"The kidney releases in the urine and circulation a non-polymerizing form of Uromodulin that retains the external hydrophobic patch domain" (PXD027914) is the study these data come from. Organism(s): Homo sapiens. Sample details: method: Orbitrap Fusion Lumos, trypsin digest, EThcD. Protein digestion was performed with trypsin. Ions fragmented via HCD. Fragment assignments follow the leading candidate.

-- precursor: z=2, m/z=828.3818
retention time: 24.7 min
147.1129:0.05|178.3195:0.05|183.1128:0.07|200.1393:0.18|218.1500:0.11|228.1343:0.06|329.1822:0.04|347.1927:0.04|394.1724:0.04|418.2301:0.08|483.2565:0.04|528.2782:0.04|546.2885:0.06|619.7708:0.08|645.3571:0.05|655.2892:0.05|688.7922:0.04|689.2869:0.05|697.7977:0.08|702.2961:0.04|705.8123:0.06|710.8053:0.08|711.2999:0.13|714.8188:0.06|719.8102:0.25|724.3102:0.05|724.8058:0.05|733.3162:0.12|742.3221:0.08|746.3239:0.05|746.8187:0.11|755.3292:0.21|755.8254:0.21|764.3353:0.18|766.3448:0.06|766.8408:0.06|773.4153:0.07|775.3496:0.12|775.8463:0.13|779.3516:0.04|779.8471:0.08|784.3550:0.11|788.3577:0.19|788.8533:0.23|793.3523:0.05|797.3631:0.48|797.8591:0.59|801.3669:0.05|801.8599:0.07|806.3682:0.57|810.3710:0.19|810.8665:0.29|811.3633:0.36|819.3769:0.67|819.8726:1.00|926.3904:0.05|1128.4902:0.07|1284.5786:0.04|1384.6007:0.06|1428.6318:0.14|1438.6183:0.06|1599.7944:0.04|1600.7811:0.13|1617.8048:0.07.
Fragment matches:
- y(1), 147.1129
- a(2), 200.1393
- y(2), 218.1500
- b(2), 228.1343
- y(3)-H2O, 329.1822
- y(3), 347.1927
- y(4), 418.2301
- b(6), 528.2782
- y(5), 546.2885
- y(6), 645.3571
- y(14)-H2O^2, 705.8123
- y(14)^2, 714.8188
- y(7), 773.4153
- precursor-H2O^2, 819.3769
- precursor-NH3^2, 819.8726
- y(8), 926.3904
- y(10), 1128.4902
- y(12), 1284.5786
- y(14), 1428.6318
- b(14), 1438.6183
What it could be:
1. QVGSGVTTDQVQAEAK with a calcium ion in place of two protons (+37.947 Da) (unlocalised) - 75%